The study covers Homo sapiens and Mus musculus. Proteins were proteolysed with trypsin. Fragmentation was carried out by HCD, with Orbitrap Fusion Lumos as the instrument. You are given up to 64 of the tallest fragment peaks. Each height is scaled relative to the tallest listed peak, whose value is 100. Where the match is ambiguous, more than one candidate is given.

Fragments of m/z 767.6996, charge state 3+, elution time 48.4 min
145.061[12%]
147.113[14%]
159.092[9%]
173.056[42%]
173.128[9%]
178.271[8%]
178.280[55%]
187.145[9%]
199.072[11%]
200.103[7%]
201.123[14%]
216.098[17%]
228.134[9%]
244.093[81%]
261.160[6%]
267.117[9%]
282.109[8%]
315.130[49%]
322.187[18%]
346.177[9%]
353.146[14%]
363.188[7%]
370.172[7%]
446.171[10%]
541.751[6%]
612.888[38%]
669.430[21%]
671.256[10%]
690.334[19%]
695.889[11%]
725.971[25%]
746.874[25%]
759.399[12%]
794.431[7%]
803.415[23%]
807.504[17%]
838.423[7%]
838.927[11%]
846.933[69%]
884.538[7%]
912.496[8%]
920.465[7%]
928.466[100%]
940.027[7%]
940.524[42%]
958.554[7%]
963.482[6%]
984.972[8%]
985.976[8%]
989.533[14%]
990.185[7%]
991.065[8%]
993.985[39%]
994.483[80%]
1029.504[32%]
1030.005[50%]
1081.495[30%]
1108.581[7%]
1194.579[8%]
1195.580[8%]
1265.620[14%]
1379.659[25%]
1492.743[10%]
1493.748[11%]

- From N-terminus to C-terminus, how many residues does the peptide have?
  The peptide has 21 residues.

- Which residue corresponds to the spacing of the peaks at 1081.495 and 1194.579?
  The distance between the peaks is 113.084, which fits the residue mass of leucine or isoleucine (L/I), 113.084.

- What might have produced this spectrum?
  - DGAAMYSLINALSTNREMSEK - 99%

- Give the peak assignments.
  a2 = 145.061; y1 = 147.113; b2 = 173.056; int. SL-CO = 173.128; int. GAA = 200.103; int. SL = 201.123; a3 = 216.098; int. IN = 228.134; b3 = 244.093; b4 = 315.130; y3 = 363.188; b5 = 446.171; y12(2+) = 690.334; y13(2+) = 746.874; y14(2+) = 803.415; y15-NH3(2+) = 838.423; y15-NH3(2+) M+1 = 838.927; y15(2+) = 846.933; y16(2+) = 928.466; y17-H2O(2+) = 984.972; y17(2+) = 993.985; y17(2+) M+1 = 994.483; y18(2+) = 1029.504; y18(2+) M+1 = 1030.005; y9 = 1081.495; y10 = 1194.579; y10 M+1 = 1195.580; y11 = 1265.620; y12 = 1379.659; y13 = 1492.743; y13 M+1 = 1493.748

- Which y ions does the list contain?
  y1, y3, y9, y10, y11, y12, y13, y14, y15, y16, y17 and y18.

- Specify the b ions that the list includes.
  b2, b3, b4 and b5.